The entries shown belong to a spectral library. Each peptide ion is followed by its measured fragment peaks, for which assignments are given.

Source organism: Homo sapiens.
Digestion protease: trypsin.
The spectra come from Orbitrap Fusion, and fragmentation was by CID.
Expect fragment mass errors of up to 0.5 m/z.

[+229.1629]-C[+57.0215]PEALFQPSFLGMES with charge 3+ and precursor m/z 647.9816
peak 217.06 44 (y2-H2O)
peak 235.01 48 (y2)
peak 276.05 168
peak 321.27 51
peak 344.33 85 (b4++)
peak 376.24 90
peak 389.14 45
peak 400.72 191 (b5++)
peak 405.18 46 (y4-H2O)
peak 423.20 49 (y4)
peak 425.33 56
peak 434.28 47
peak 474.54 999
peak 489.21 68
peak 501.08 39
peak 536.22 35 (y5)
peak 537.10 61
peak 538.16 161 (b7++)
peak 544.53 33
peak 563.02 50
peak 570.09 123
peak 571.81 145
peak 586.96 45 (b8++)
peak 613.13 365
peak 616.09 35
peak 630.01 36
peak 633.13 54
peak 634.93 78
peak 635.56 44
peak 636.30 49
peak 641.40 79
peak 642.51 48
peak 672.79 42
peak 683.23 37 (y6)
peak 687.35 229 (b4)
peak 688.69 57
peak 694.88 117 (b10-H2O++)
peak 704.06 62
peak 706.07 399
peak 739.10 57
peak 760.68 247 (b11++)
peak 762.36 168
peak 789.05 426 (b12++)
peak 799.56 49
peak 800.60 851 (b5)
peak 802.27 44
peak 849.54 273
peak 854.62 463 (b13++)
peak 867.36 716 (y8)
peak 868.51 199 (y8 isotope)
peak 890.52 58
peak 895.45 49
peak 918.99 172 (b14++)
peak 919.65 74
peak 947.48 142 (b6)
peak 948.43 67 (b6 isotope)
peak 951.98 42
peak 977.44 52 (y9-H2O)
peak 995.43 125 (y9)
peak 996.40 42 (y9 isotope)
peak 1009.14 40
peak 1075.54 161 (b7)
peak 1076.60 50 (b7 isotope)
peak 1142.58 61 (y10)
Probability correct: 99%